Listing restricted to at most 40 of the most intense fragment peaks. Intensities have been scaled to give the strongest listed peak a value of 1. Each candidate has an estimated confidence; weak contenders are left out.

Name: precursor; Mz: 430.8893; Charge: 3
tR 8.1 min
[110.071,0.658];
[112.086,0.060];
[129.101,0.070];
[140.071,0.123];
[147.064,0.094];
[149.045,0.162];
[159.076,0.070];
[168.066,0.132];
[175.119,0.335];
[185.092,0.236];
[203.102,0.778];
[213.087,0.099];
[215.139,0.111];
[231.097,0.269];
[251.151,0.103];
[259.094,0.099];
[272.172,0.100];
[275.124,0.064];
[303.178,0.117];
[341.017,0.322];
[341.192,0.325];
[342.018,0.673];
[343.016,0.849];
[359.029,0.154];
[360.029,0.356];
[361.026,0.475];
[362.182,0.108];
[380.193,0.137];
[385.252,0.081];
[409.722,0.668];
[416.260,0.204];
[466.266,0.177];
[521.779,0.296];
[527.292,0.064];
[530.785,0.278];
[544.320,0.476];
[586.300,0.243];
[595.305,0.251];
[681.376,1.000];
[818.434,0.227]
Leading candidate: TEEIHHQLQR
Certainty: very high, 99%
Monoisotopic mass: 1289.6476 Da; Mass error: -1.2 ppm; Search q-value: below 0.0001; Measured neutral mass: 1289.646 Da
Labelled peaks: 175.119: y1, 303.178: y2, 416.260: y3, 544.320: y4, 681.376: y5, 341.192: y5^2+, 818.434: y6, 409.722: y6^2+, 466.266: y7^2+, 530.785: y8^2+, 595.305: y9^2+, 231.097: b2, 527.292: y4-NH3, 521.779: y8-H2O^2+, 586.300: y9-H2O^2+, 213.087: b2-H2O, 203.102: a2, 251.151: IH internal, 259.094: EE internal, 275.124: HH internal, 362.182: EIH-H2O internal, 380.193: EIH internal, 110.071: Imm-H, 112.086: Imm-R-NH3

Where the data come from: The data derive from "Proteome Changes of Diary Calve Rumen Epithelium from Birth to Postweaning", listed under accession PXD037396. Species sampled: Bos taurus. Recorded for this sample: strain: Holstein; material: rumen epithelium. Enzymatic digestion was performed using trypsin. Spectra were acquired by HCD fragmentation; the instrument was Q Exactive HF.